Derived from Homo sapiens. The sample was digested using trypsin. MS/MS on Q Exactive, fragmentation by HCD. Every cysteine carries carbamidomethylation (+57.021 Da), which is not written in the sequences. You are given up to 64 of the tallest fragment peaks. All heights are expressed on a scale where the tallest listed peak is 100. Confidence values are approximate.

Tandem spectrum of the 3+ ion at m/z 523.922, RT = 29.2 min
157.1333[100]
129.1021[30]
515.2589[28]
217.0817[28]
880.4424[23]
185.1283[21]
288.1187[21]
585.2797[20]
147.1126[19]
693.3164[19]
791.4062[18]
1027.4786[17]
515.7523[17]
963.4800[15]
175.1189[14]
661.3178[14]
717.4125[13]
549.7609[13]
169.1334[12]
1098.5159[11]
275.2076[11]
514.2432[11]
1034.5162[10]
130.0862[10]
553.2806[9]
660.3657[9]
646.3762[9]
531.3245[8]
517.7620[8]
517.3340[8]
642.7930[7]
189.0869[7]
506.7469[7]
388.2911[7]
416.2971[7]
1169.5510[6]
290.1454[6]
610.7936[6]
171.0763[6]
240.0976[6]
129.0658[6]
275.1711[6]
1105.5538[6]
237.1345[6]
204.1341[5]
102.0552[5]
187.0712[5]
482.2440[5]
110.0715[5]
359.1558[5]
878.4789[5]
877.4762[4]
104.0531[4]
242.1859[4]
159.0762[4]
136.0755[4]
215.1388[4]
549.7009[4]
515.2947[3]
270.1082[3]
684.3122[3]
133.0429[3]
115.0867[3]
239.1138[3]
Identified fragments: 147.11 is y1, 275.21 is y2, 388.29 is y3, 517.33 is y4, 646.38 is y5, 717.41 is y6, 880.44 is y7, 1027.48 is y8, 514.24 is y8^2, 1098.52 is y9, 549.76 is y9^2, 1169.55 is y10, 585.28 is y10^2, 642.79 is y11^2, 693.32 is y12^2, 185.13 is b2, 129.10 is y1-H2O, 130.09 is y1-NH3, 963.48 is y8-CH4SO, 482.24 is y8-CH4SO^2, 1034.52 is y9-CH4SO, 517.76 is y9-CH4SO^2, 1105.55 is y10-CH4SO, 553.28 is y10-CH4SO^2, 610.79 is y11-CH4SO^2, 661.32 is y12-CH4SO^2, 684.31 is y12-H2O^2, 157.13 is a2, 159.08 is int DA-CO, 187.07 is int DA, 189.09 is int TD-CO, 215.14 is int IT, 217.08 is int TD, 242.19 is int LK, 270.11 is int TDA-H2O, 288.12 is int TDA, 359.16 is int TDAA, 102.06 is Imm-E, 104.05 is Imm-M
Top candidate: AITDAAM(+15.99)M(+31.99)AEELKK [fairly confident]
PTMs: oxidation on M7 and dioxidation on M8 | Theoretical neutral mass: 1568.7426 Da | Cleavages seen: 12 of 13